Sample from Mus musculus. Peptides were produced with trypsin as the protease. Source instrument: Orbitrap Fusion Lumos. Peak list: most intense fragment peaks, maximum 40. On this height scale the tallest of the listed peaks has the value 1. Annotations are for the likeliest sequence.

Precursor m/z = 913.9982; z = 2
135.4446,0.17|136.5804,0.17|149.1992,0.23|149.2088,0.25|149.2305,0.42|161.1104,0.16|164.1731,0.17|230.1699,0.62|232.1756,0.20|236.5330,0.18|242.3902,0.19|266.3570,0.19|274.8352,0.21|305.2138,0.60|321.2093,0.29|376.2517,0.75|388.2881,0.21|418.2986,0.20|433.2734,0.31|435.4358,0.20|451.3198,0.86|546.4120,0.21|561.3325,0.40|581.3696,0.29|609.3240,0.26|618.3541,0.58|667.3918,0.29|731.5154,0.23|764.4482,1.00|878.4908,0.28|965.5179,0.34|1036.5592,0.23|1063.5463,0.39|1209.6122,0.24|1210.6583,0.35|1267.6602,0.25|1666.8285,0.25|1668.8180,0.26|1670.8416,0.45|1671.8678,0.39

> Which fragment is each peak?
{"305.21": "whole tag", "376.25": "b1", "433.27": "b2", "451.32": "y1", "561.33": "b3", "618.35": "b4", "667.39": "y3", "764.45": "y4", "878.49": "y5", "965.52": "y6", "1063.55": "b8"}

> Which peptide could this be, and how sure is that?
1. [TMTpro]-AGQGPFSNPSEK[TMTpro], 99%